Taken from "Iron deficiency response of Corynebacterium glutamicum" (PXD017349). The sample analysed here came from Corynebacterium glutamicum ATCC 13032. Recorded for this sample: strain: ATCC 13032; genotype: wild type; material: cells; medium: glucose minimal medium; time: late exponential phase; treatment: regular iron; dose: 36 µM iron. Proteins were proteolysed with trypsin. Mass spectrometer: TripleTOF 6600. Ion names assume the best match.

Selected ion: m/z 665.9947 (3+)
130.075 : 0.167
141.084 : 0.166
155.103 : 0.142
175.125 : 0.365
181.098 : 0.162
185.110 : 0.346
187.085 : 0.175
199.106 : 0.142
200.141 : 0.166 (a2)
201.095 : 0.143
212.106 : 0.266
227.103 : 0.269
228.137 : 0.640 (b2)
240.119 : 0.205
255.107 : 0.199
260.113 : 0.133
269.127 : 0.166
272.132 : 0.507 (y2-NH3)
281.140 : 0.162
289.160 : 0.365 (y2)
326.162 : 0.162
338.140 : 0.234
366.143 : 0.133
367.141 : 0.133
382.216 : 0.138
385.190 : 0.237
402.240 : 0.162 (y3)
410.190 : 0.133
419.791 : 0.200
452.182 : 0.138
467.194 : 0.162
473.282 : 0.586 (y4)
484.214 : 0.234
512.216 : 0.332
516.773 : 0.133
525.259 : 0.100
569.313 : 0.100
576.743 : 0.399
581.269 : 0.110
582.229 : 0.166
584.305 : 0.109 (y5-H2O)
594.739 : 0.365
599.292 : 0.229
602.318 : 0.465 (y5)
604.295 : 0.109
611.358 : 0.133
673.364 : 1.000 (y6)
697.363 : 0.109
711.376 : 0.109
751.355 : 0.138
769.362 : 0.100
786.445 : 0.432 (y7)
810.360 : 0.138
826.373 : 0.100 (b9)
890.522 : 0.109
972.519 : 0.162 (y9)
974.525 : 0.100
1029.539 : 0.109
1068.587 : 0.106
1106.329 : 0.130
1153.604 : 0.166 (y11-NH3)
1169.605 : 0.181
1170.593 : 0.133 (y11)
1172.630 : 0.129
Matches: {"NLSPNGGGEPTGELAEAINR": "strong, 90%"}
Mods: none | Chemical formula: C82H134N26O32 | Theoretical neutral mass: 1994.9657 Da | Backbone bonds with an ion: 9 of 19 | Source protein: Superoxide dismutase (Cgl2927, Q9APY3) | Protein positions: 83-102 | Protein's organism: Corynebacterium glutamicum | Neutral mass: 1994.962 Da